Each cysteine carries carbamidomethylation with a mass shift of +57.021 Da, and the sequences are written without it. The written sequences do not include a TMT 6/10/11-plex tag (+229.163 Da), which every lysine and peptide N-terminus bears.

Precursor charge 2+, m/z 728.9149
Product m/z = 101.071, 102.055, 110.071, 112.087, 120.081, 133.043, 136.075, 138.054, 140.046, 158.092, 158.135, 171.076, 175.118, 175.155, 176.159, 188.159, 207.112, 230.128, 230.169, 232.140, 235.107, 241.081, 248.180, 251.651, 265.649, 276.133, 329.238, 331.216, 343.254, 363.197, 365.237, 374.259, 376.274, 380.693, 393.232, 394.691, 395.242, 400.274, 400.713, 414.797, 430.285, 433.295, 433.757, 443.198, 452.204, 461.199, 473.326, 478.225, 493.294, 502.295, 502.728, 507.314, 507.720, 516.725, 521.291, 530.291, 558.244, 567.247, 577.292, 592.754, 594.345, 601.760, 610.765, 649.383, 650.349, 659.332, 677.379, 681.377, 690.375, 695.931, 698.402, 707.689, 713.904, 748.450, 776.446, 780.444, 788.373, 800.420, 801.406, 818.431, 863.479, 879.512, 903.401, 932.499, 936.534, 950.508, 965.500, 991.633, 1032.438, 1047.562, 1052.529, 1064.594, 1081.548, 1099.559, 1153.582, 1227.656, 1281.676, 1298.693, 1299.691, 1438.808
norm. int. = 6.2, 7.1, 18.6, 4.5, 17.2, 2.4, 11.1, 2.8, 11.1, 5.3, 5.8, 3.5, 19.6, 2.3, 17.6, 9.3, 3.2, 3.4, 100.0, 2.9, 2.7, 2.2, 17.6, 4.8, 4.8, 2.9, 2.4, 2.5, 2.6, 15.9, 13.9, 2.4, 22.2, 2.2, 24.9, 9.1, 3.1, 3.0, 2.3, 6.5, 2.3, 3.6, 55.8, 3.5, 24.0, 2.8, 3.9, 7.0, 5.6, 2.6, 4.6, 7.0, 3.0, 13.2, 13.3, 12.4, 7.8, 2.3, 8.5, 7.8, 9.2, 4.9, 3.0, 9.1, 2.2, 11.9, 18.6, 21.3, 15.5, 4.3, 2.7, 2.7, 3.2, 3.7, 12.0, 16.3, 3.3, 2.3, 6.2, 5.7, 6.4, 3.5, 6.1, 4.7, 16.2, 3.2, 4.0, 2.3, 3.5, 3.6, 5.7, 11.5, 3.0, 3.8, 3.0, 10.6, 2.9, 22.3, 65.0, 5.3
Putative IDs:
  YQGVVSSMK 99%
PTMs: only the fixed ones
Chemical formula: C59[13C]8H111N13[15N]2O18S
Monoisotopic mass: 1455.8161 Da
Matched intensity: 37%
From protein: CSD domain-containing protein (NEMVEDRAFT_v1g105520, A7S5I4)
Position in protein: 133-141
Order not shown by the fragments: none
Interpreted peaks: 101.071 imm(Q), 136.075 imm(Y), 230.169 whole tag, 365.237 a_1, 376.274 y_1, 393.232 b_1, 493.294 a_2, 507.314 y_2, 521.291 b_2, 594.345 y_3, 649.383 a_4, 677.379 b_4, 681.377 y_4, 748.450 a_5, 776.446 b_5, 780.444 y_5, 863.479 b_6, 879.512 y_6, 932.499 b_7-H2O, 936.534 y_7, 950.508 b_7, 1047.562 y_8-NH3, 1064.594 y_8, 1081.548 b_8

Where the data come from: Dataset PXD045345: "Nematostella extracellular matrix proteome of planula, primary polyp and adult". Derived from Nematostella vectensis. Sample conditions: material: decellularized mesoglea (extracellular matrix). The peptides result from digestion with trypsin. Data acquired on Q Exactive.